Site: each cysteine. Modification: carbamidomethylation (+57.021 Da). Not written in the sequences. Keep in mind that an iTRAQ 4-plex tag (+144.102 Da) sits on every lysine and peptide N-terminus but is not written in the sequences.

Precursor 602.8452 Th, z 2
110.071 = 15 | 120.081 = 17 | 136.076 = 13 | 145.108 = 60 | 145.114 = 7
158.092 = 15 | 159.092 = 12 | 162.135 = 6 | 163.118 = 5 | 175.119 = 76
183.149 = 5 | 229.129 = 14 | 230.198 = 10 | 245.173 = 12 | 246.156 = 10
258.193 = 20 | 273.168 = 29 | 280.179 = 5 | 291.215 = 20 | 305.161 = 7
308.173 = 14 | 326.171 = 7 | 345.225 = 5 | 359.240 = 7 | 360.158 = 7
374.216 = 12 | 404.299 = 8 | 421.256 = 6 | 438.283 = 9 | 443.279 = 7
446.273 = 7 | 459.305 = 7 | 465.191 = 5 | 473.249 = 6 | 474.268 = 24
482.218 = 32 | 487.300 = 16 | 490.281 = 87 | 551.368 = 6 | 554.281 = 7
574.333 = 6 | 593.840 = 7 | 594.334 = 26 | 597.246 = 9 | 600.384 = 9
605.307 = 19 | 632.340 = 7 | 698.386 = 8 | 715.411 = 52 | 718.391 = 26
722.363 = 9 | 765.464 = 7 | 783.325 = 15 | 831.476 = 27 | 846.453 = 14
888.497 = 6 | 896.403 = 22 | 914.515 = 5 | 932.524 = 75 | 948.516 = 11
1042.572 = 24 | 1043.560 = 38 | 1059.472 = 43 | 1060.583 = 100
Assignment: QTLLDMIAR
Chance of being right: 99%
PTMs: only the fixed ones | Elemental formula: C49[13C]3H93N14[15N]O15S | Theoretical neutral mass: 1203.6767 Da | Error: -0.7 ppm | Intensity explained: 52% | Bond coverage: 8 of 8 | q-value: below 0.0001 | Precursor neutral mass: 1203.676 Da
Peak identities:
- tag ion, 145.108
- y1-17, 158.092
- y1, 175.119
- y2-17, 229.129
- a1, 245.173
- y2, 246.156
- b1, 273.168
- y3, 359.240
- int. LDM, 360.158
- b2, 374.216
- a3, 459.305
- y4-17, 473.249
- b3, 487.300
- y4, 490.281
- prec-18(2+), 593.840
- prec-17(2+), 594.334
- b4, 600.384
- y5, 605.307
- b5-17, 698.386
- b5, 715.411
- y6, 718.391
- y7, 831.476
- b6, 846.453
- y8-18, 914.515
- y8, 932.524

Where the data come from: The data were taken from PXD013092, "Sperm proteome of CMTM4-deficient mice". The sample material stems from Mus musculus. The sample: material: sperm; itraq mix: Cmtm4 knockout and wild type. Enzyme used for proteolysis: trypsin. What were the spectra measured on? Q Exactive.